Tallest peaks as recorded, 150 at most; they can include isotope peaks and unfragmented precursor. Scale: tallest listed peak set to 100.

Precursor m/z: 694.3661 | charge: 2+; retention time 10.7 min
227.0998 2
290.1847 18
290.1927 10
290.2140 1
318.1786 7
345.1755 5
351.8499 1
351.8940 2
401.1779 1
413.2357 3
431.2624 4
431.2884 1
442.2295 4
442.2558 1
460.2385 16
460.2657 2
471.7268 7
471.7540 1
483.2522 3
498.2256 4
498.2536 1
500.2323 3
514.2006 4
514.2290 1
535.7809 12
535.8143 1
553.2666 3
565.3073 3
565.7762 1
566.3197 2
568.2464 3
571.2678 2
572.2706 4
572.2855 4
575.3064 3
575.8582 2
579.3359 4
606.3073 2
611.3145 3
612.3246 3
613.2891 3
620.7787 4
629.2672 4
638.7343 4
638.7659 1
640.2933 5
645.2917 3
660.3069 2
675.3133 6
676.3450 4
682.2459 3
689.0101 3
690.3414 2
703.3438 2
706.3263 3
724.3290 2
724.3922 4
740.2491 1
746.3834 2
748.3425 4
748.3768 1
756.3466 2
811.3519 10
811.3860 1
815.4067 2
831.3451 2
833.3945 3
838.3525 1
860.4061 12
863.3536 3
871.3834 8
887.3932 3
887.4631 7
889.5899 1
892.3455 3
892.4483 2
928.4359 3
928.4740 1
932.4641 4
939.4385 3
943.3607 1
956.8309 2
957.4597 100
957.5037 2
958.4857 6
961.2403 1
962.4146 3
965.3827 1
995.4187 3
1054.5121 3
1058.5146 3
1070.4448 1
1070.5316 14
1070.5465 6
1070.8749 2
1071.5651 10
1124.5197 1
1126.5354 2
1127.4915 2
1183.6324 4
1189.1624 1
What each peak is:
y4 460.2385
y8 860.4061
y9 957.4597
y10 1070.5465
y10^2+ 535.7809
y11 1183.6324
b2 318.1786
b3 431.2624
b8 928.4740
y3-H2O 345.1755
y4-H2O 442.2295
y5-NH3 571.2678
y9-H2O 939.4385
a2 290.1847
internal-PE 227.0998
internal-NASQ 401.1779
internal-PNASQ 498.2256
Rank 1: (cam)-FLIPNASQPESK, 40%
Precursor neutral mass: 1386.718 Da

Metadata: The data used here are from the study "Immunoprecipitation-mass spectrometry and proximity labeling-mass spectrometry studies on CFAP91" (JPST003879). Species sampled: Mus musculus. The protein sample was treated with trypsin for digestion.